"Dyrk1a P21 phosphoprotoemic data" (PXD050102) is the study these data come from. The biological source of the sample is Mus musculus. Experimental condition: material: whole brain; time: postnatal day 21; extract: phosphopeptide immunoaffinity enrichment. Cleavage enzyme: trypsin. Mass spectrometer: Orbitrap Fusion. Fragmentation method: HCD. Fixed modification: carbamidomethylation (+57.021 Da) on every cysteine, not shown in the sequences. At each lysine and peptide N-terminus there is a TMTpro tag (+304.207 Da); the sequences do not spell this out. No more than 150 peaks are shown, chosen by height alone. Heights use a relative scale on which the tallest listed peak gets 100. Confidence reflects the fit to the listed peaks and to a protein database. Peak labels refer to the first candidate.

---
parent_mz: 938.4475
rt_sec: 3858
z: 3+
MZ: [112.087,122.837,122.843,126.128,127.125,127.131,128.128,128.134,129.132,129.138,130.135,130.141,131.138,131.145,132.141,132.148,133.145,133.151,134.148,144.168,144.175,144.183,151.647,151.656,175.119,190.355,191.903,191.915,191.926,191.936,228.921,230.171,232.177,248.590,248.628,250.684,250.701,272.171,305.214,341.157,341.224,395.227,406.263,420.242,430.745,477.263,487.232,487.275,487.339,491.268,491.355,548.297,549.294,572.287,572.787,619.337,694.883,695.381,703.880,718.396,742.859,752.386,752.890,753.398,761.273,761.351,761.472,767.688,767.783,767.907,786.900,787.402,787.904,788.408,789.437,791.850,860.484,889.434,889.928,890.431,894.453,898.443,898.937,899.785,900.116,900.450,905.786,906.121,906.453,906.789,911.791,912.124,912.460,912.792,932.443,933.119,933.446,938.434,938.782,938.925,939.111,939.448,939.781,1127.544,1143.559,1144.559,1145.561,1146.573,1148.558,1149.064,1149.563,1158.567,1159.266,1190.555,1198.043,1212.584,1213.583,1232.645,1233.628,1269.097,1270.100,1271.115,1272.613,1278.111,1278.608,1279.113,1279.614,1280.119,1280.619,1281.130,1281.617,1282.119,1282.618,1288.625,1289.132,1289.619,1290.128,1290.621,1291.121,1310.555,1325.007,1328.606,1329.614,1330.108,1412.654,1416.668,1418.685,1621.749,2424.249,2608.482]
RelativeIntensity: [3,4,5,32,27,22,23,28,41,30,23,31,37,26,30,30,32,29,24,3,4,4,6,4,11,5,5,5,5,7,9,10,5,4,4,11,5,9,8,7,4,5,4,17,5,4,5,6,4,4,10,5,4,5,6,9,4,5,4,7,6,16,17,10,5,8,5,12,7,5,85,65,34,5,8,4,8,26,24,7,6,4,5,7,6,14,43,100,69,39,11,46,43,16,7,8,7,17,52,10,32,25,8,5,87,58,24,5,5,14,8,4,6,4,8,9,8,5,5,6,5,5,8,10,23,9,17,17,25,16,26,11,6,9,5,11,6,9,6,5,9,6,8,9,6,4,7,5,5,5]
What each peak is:
  112.09 immonium R-17
  126.13 tag reporter
  127.13 tag reporter
  127.13 tag reporter
  128.13 tag reporter
  128.13 tag reporter
  129.13 tag reporter
  129.14 tag reporter
  130.14 tag reporter
  130.14 tag reporter
  131.14 tag reporter
  131.15 tag reporter
  132.14 tag reporter
  132.15 tag reporter
  133.15 tag reporter
  133.15 tag reporter
  134.15 tag reporter
  175.12 y(1)
  305.21 whole tag
  420.24 b(1)
  477.26 b(2)
  548.30 b(3)
  572.29 y(11)^2
  572.79 y(11)^2 M+1
  619.34 b(4)
  694.88 b(12)^2
  695.38 b(12)^2 M+1
  718.40 b(5)
  752.39 b(13)^2
  752.89 b(13)^2 M+1
  753.40 b(13)^2 M+2
  786.90 b(14)-98^2
  787.40 b(14)-98^2 M+1
  787.90 b(14)-98^2 M+2
  788.41 b(14)-98^2 M+3
  789.44 b(6)
  860.48 b(7)
  905.79 precursor-98^3
  906.12 precursor-98^3 M+1
  906.45 precursor-98^3 M+2
  906.79 precursor-98^3 M+3
  932.44 precursor-18^3
  1143.56 y(11)
  1144.56 y(11) M+1
  1145.56 y(11) M+2
  1146.57 y(11) M+3
  1148.56 y(24)-98^2
  1190.56 b(21)^2
  1212.58 y(12)-98
  1213.58 y(12)-98 M+1
  1232.65 b(11)
  1310.56 y(12)
Putative peptide: DGAAVAAVSADRDS(ph)PPCAGLNATSR, probability 0.99
Modifications: phosphorylation on S14; Chemical formula: C105[13C]7H187N34[15N]2O44PS; Error: +2.5 ppm; Matched intensity: 57%; Bonds covered: 13 of 24; Order not shown by the fragments: V8-D11, P15-N21, A22-S24